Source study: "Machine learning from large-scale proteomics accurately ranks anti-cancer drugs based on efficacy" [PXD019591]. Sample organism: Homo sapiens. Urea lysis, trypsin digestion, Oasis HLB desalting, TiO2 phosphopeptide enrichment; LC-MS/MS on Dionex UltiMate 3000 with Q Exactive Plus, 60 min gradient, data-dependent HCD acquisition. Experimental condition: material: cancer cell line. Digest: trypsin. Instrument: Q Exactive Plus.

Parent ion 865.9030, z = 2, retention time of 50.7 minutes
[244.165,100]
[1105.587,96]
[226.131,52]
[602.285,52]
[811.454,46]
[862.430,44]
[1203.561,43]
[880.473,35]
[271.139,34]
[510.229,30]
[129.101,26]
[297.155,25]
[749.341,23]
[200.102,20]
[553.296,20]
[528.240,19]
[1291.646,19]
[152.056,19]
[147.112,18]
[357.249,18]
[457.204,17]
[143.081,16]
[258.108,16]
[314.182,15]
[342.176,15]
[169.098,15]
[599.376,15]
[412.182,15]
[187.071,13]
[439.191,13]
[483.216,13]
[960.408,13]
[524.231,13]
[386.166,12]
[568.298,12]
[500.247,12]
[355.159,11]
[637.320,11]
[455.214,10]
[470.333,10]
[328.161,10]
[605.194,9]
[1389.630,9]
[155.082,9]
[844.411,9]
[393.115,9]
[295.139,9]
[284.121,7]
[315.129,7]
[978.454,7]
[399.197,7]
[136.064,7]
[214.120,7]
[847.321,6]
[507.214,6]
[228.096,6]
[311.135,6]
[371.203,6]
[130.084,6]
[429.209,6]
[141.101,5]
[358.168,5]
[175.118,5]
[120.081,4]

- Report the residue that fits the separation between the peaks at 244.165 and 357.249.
  They sit 113.084 apart, and that matches leucine or isoleucine (L/I) (residue mass 113.084).

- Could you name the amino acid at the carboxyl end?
  K (lysine).

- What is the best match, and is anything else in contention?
  AAAGAGEPQS[Phospho]PDELLPK [very high, 99%]

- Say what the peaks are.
  y1: 147.112
y2: 244.165
y3: 357.249
y4: 470.333
y5: 599.376
y7: 811.454
y8: 978.454
y10: 1203.561
y10²⁺: 602.285
y12: 1389.630
b2: 143.081
b3: 214.120
b4: 271.139
b5: 342.176
b6: 399.197
b7: 528.240
y1-H2O: 129.101
y1-NH3: 130.084
y8-H3PO4: 880.473
y10-H3PO4: 1105.587
y10-H3PO4²⁺: 553.296
y12-H3PO4: 1291.646
b7-H2O: 510.229
a5: 314.182
a6: 371.203
a7: 500.247
int GE: 187.071
int AAG: 200.102
int AGE: 258.108
int GAGE: 315.129
int EPQ: 355.159
int PQS[Phospho]: 393.115
int GEPQ: 412.182
int PDEL: 455.214
int PDELL: 568.298
int PQS[Phospho]PD: 605.194

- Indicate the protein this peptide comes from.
  Mitochondrial import receptor subunit TOM22 homolog (TOMM22, Q9NS69), residues 6 to 22.

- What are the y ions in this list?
  y1, y2, y3, y4, y5, y7, y8, y10 and y12.

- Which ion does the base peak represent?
  m/z 244.165 represents y2, namely the last 2 residues (PK), charge 1+.